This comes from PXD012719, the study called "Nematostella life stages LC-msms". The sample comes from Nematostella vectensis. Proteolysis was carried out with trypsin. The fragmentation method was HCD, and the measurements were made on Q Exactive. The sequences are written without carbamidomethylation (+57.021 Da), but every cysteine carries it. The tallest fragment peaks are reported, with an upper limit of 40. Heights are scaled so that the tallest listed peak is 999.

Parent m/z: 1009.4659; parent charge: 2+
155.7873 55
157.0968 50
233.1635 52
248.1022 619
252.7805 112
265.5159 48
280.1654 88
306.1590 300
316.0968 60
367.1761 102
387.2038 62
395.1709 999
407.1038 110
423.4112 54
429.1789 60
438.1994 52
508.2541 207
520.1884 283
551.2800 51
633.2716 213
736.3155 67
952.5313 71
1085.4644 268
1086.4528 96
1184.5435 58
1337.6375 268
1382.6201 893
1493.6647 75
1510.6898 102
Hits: {"[+43.0058]-GFFIQPTVFSDVTDDMR": "highly likely, 90%"}
Modifications: carbamylation on the N-terminus; Elemental formula: C90H132N22O29S; Error: -3.9 ppm; Share of listed intensity explained: 67%; Bond coverage: 8 of 16; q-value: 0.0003
Peak assignments: 248.1022 b(2) | 306.1590 y(2) | 367.1761 a(3) | 395.1709 b(3) | 508.2541 b(4) | 736.3155 y(6) | 1085.4644 y(9) | 1184.5435 y(10) | 1382.6201 y(12) | 1493.6647 y(13)-NH3 | 1510.6898 y(13)